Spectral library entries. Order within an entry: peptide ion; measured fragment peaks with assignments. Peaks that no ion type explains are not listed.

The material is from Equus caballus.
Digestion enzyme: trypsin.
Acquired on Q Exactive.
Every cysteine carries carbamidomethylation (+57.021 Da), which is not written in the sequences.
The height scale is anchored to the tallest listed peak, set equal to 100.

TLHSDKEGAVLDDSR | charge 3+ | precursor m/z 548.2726
158.093|6.7% (y1-NH3)
175.119|21.0% (y1)
187.144|57.1% (a2)
215.139|5.2% (b2)
225.098|12.8% (internal HS)
245.125|7.0% (y2-NH3)
251.151|5.1% (internal LH)
262.151|100.0% (y2)
340.125|6.7% (internal HSD)
352.198|12.1% (b3)
377.178|16.8% (y3)
492.205|19.4% (y4)
588.268|5.6% (y5-NH3)
605.289|38.6% (y5)
704.359|12.5% (y6)
775.392|4.6% (y7)
832.417|13.1% (y8)
961.458|6.1% (y9)
Probability correct: 99%